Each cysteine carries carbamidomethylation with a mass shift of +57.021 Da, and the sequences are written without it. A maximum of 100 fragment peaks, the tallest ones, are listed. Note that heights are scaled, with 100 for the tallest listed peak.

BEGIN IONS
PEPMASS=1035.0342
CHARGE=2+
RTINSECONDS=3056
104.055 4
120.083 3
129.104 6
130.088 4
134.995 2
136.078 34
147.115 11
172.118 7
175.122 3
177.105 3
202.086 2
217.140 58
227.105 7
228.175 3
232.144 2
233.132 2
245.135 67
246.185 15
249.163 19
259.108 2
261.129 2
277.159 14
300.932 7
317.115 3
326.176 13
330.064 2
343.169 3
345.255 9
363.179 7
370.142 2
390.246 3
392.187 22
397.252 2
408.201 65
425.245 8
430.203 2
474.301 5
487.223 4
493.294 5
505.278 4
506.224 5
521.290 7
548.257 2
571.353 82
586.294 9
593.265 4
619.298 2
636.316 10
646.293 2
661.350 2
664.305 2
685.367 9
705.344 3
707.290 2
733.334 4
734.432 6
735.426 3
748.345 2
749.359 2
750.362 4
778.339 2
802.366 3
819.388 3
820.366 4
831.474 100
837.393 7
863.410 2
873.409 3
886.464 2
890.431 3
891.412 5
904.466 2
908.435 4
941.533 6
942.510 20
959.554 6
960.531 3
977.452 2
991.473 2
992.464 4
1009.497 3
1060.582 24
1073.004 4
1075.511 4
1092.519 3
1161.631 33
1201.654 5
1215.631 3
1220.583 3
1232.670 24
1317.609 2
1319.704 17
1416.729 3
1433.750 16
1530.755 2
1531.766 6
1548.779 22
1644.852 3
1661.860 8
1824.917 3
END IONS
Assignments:
147.115  y1+
246.185  y2+
345.255  y3+
474.301  y4+
571.353  y5+
831.474  y7+
1060.582  y9+
1161.631  y10+
1232.670  y11+
1319.704  y12+
1433.750  y13+
1548.779  y14+
1661.860  y15+
1824.917  y16+
245.135  b2+
408.201  b3+
521.290  b4+
636.316  b5+
750.362  b6+
837.393  b7+
908.435  b8+
129.104  y1-H2O+
130.088  y1-NH3+
228.175  y2-H2O+
942.510  y8-NH3+
1416.729  y13-NH3+
1530.755  y14-H2O+
733.334  b6-NH3+
819.388  b7-H2O+
820.366  b7-NH3+
891.412  b8-NH3+
991.473  b9-H2O+
992.464  b9-NH3+
1092.519  b10-H2O+
1220.583  b11-H2O+
217.140  a2+
493.294  a4+
202.086  int. NS
227.105  int. PE
233.132  int. PY-CO
249.163  int. IY-CO
261.129  int. PY
277.159  int. IY
317.115  int. DNS
326.176  int. PEV
343.169  int. LDN
390.246  int. IYL
392.187  int. YLD
425.245  int. PEVV
430.203  int. LDNS
487.223  int. PYPE
586.294  int. PYPEV
685.367  int. PYPEVV
104.055  immonium M
136.078  immonium Y
Proposed peptide: MIYLDNSATTQPYPEVVK
Estimated probability: 99%
Theoretical neutral mass: 2068.0187 Da; Bonds covered: 14 of 17; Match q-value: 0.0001; Neutral mass: 2068.054 Da; Residues the ladder does not order: M1-I2, T10-Q11, P12-Y13

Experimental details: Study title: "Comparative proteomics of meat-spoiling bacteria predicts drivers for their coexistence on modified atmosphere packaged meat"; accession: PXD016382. Recorded for this sample: material: bacterial cells; medium: meat simulation medium; time: exponential growth phase. Protein cleavage by trypsin. For these measurements the instrument was Q Exactive HF-X and fragmentation was done by HCD.